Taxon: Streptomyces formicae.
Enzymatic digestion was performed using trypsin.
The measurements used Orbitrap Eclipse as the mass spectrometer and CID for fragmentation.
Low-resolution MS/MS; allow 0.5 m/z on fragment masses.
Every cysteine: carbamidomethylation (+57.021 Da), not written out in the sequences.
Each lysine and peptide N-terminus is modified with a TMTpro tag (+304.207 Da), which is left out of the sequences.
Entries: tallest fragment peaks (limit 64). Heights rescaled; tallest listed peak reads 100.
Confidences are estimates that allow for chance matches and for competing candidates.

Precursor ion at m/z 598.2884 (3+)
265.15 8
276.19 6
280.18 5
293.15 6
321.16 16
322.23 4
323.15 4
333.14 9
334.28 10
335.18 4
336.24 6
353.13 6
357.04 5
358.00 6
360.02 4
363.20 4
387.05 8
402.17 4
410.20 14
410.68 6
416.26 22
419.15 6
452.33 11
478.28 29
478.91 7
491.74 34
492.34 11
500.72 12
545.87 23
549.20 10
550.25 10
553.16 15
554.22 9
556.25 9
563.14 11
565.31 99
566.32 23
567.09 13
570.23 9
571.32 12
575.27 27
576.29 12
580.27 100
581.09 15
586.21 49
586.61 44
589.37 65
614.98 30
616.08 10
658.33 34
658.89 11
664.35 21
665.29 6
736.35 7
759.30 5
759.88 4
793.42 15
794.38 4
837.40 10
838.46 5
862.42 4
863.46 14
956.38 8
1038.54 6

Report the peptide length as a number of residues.
14 residues long.

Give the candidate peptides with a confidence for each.
1. SGDATTYEVSDSTR | firm

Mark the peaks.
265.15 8 none
276.19 6 y2
280.18 5 none
293.15 6 none
321.16 16 none
322.23 4 none
323.15 4 none
333.14 9 none
334.28 10 none
335.18 4 none
336.24 6 none
353.13 6 none
357.04 5 none
358.00 6 none
360.02 4 none
363.20 4 y3
387.05 8 none
402.17 4 none
410.20 14 none
410.68 6 none
416.26 22 none
419.15 6 none
452.33 11 none
478.28 29 y4
478.91 7 y8^2+
491.74 34 b7-H2O^2+
492.34 11 none
500.72 12 b7^2+
545.87 23 none
549.20 10 none
550.25 10 none
553.16 15 none
554.22 9 none
556.25 9 none
563.14 11 none
565.31 99 y5
566.32 23 y5 isotope
567.09 13 none
570.23 9 none
571.32 12 none
575.27 27 none
576.29 12 none
580.27 100 none
581.09 15 none
586.21 49 none
586.61 44 none
589.37 65 none
614.98 30 b9^2+
616.08 10 none
658.33 34 b10^2+
658.89 11 none
664.35 21 y6
665.29 6 y6 isotope
736.35 7 b5
759.30 5 b12^2+
759.88 4 none
793.42 15 y7
794.38 4 y7 isotope
837.40 10 b6
838.46 5 b6 isotope
862.42 4 none
863.46 14 none
956.38 8 y8
1038.54 6 none

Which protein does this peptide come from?
Lipoprotein (KY5_5203c, A0A291QET4), residues 150 to 163.